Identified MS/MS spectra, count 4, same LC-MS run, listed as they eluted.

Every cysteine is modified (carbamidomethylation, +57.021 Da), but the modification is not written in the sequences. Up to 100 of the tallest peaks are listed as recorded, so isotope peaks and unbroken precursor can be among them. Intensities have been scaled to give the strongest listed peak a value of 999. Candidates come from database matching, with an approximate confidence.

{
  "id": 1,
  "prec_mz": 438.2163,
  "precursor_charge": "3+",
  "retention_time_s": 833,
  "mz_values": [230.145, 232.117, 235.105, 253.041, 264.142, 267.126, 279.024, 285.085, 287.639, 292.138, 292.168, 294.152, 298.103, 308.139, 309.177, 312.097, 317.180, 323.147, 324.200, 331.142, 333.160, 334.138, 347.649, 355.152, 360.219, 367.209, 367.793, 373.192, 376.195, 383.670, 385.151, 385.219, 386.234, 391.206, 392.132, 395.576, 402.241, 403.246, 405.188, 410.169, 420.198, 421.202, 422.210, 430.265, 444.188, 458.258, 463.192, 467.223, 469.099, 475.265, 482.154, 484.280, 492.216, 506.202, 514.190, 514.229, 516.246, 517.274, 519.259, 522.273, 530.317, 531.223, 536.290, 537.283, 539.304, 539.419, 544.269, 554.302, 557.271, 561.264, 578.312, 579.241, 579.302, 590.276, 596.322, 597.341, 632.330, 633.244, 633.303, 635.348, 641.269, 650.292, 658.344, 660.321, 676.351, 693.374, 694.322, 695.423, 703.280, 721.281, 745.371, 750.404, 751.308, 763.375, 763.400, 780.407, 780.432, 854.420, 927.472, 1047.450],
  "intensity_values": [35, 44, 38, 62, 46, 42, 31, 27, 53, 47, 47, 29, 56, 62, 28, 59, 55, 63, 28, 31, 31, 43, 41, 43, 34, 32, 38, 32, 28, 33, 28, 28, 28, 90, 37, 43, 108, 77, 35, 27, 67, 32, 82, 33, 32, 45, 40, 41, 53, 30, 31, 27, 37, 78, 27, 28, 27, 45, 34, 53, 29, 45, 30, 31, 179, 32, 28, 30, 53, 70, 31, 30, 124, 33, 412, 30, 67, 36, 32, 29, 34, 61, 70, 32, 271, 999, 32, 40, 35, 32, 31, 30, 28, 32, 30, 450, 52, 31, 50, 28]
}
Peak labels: FS internal (235.105); PGH internal (292.138); ADF internal (334.138); y3-NH3 (385.219); y3 (402.241); PGHQ internal (420.198); PGHQ internal iso1 (421.202); GHQV internal (422.210); y4-NH3 (522.273); y4 (539.304); y10(2+) (557.271); y5 (596.322); y6-NH3 (676.351); y6 (693.374); y7-NH3 (763.375); y7 (780.407); y8 (927.472)
Best match: AQADFSPGHQVR
Conf.: 99%
Modified residues: none; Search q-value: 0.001; Protein: Sushi, von Willebrand factor type A, EGF and pentraxin domain-containing protein 1-like (si:ch73-217n20.1, A0A674E0J9); Protein positions: 245-256

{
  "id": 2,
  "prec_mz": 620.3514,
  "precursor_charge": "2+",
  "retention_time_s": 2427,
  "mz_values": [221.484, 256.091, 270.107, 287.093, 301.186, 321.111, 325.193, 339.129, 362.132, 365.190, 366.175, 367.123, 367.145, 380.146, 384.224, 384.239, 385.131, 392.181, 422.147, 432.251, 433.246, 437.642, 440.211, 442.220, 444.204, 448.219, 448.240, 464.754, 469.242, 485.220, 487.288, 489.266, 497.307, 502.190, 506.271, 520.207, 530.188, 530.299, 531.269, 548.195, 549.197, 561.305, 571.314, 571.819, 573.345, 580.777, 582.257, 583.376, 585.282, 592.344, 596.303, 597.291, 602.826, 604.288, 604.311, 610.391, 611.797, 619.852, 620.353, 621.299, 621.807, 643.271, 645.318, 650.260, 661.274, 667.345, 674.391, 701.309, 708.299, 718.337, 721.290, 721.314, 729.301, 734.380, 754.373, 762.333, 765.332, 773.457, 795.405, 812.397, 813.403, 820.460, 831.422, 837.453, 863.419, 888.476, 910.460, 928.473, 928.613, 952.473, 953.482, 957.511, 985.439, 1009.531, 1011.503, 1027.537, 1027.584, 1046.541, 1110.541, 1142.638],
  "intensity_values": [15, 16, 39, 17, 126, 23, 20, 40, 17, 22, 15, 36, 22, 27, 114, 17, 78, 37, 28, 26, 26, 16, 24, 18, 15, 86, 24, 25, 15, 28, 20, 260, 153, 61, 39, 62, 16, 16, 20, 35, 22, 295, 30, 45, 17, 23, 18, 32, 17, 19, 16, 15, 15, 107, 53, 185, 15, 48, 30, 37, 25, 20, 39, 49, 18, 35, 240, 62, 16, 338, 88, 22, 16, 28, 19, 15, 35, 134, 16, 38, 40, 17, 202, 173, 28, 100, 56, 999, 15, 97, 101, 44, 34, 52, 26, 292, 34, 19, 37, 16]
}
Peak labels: DGP internal (270.107); y4 (432.251); PLND internal (440.211); y5 (489.266); y6 (604.288); p(2+) (620.353); y7-NH3 (701.309); y7 (718.337); y8-H2O (813.403); y8 (831.422); b9-NH3 (888.476); y9-H2O (910.460); y9 (928.473); y10-H2O (1009.531); y10 (1027.537)
Best match: VIVPLNDGPTSK
Conf.: 99%
Modified residues: none; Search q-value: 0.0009

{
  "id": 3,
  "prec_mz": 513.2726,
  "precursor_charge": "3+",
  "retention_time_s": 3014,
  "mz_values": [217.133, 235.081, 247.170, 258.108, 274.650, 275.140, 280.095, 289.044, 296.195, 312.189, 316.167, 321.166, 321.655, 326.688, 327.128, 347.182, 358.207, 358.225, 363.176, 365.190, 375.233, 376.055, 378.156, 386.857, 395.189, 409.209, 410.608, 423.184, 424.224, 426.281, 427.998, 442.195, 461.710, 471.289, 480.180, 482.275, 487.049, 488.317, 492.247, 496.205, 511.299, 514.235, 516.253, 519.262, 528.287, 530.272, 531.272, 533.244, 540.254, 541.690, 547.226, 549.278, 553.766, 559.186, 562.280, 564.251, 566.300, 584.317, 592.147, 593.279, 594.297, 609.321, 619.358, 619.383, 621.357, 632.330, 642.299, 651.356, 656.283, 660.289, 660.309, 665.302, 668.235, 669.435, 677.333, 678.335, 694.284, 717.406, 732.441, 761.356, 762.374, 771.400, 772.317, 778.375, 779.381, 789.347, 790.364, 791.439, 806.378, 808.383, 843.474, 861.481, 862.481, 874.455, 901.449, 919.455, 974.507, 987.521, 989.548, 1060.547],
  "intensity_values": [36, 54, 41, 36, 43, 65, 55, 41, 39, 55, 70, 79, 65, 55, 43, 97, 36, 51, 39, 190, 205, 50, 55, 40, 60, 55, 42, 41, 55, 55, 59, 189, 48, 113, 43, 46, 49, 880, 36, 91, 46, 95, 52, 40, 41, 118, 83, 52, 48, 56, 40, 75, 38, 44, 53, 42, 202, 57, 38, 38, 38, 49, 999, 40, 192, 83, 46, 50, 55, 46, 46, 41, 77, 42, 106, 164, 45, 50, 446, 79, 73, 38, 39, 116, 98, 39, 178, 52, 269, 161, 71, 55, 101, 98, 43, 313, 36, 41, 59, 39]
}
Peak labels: QE internal (258.108); b5(2+) (275.140); b3-H2O (347.182); y3-NH3 (358.207); b3 (365.190); y3 (375.233); PSQE internal (442.195); y4-NH3 (471.289); y4 (488.317); y9-NH3(2+) (530.272); b5 (549.278); y5 (619.358); b6-NH3 (660.309); b6 (677.333); y6 (732.441); a7 (778.375); a7 iso1 (779.381); b7-NH3 (789.347); b7 (806.378); y7-H2O (843.474); y7 (861.481); b8-H2O (901.449); b8 (919.455); y8 (989.548)
Best match: LNHPSQELMLSLR
Conf.: 90%
Modified residues: none; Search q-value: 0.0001

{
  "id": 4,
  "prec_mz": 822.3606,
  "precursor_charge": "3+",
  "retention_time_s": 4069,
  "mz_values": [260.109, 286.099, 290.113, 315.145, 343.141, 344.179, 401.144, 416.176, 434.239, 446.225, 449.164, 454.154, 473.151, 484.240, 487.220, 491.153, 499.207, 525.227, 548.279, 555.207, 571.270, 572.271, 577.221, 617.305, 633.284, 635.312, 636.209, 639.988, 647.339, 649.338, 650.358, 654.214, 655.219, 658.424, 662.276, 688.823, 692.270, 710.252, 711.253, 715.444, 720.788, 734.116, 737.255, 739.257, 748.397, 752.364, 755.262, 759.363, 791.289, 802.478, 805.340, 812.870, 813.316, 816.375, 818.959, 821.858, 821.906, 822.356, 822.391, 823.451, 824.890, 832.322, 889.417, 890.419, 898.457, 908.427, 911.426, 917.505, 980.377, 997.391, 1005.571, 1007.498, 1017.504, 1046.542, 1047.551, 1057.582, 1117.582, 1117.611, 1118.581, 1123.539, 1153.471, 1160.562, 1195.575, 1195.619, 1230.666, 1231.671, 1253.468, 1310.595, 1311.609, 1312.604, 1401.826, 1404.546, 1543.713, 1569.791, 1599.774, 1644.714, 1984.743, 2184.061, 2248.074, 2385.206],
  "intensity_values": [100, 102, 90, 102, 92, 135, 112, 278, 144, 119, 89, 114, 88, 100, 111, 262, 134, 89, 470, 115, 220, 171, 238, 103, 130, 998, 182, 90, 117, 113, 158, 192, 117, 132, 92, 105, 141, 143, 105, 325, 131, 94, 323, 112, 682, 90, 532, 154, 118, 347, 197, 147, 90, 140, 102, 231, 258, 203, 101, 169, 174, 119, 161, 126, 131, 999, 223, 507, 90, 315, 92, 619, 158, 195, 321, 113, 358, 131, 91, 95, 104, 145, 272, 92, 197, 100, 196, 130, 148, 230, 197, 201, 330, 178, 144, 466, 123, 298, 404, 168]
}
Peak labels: TLE internal (344.179); y3 (434.239); b4 (491.153); y5 (548.279); y6-H2O (617.305); y6 (635.312); b5-H2O (636.209); b5 (654.214); b5 iso1 (655.219); b6-H2O (737.255); y7 (748.397); b6 (755.262); p(3+) (822.356); y8 (908.427); b8 (997.391); y9 (1007.498); y11 (1195.575); b11-NH3 (1253.468); y12 (1310.595); y12 iso1 (1311.609); y12 iso2 (1312.604)
Best match: CQDSYTLEGTDSTVCLSGGWTK
Conf.: 99%
Modified residues: only the fixed ones; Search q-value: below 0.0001; Protein: Complement factor H-like (LOC115170075, A0A674CVR4); Protein positions: 188-209

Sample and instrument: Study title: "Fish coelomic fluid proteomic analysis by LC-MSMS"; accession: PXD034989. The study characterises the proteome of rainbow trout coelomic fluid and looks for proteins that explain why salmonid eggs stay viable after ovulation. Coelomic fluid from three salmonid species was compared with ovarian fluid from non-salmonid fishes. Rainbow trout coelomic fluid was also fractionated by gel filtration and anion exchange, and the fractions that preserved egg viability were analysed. The peptides result from digestion with trypsin. Data acquired on timsTOF Pro.